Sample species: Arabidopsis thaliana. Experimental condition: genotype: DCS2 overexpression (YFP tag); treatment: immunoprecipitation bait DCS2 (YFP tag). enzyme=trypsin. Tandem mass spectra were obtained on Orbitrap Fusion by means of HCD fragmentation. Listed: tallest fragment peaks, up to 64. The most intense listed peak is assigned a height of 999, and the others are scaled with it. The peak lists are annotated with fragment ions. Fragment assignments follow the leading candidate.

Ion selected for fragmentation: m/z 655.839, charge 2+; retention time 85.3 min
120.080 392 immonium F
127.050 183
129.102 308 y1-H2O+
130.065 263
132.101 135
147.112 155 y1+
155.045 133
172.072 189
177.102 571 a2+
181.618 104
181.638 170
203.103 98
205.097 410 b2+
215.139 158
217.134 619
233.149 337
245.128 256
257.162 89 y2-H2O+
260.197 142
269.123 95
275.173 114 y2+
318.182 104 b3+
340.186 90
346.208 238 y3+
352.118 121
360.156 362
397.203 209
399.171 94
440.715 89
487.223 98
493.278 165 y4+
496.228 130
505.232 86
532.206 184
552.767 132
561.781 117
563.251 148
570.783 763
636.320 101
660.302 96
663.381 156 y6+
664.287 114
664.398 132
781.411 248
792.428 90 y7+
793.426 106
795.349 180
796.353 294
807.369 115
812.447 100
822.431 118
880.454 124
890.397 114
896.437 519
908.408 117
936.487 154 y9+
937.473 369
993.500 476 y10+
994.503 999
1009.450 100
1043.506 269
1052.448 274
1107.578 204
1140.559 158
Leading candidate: GFLGGSEGLFAQK, 99%
Modifications: none; Calculated monoisotopic mass: 1309.6667 Da; Matched intensity: 25%; Specificity: one end was not made by the enzyme